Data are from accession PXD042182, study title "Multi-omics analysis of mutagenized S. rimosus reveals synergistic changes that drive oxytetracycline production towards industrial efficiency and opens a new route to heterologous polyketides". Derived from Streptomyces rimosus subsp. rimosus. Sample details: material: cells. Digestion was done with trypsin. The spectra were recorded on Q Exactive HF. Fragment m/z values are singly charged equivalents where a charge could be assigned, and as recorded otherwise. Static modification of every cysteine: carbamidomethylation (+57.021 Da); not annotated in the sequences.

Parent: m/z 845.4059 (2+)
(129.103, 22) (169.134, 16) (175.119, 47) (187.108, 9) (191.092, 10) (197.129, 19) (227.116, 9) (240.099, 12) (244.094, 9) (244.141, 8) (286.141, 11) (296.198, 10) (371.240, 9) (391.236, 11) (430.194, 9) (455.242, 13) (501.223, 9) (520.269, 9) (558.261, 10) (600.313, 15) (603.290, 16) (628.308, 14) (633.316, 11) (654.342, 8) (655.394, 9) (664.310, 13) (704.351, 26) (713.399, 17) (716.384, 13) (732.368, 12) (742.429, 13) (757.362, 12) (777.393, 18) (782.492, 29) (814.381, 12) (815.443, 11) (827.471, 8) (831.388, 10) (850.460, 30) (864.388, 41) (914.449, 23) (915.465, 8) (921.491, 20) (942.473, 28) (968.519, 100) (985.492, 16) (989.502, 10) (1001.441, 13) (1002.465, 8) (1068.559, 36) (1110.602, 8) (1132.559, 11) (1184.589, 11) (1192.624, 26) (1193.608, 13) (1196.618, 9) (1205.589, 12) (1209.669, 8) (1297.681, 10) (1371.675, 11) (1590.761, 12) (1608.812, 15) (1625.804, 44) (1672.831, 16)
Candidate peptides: {"VSDQQFAHLNDM[Oxidation]LR": 0.99}
Formula: C71H112N22O24S
Mass error: +1.9 ppm
Explained intensity: 27%
Backbone bonds with an ion: 8 of 13
Protein match: Peptidase M48 domain-containing protein (SRIMR7_27210, A0ABY3Z8P2)
Organism: Streptomyces rimosus
Measured neutral mass: 1688.797 Da
Peak labels: y_1 175.119, y_5 664.310, y_6 777.393, y_7 914.449, y_8 985.492, y_9 1132.559, b_2 187.108, b_4 430.194, y_3-CH4SO 371.240, y_5-CH4SO 600.313, y_6-CH4SO 713.399, y_7-CH4SO 850.460, y_8-CH4SO 921.491, y_9-CH4SO 1068.559, y_10-CH4SO 1196.618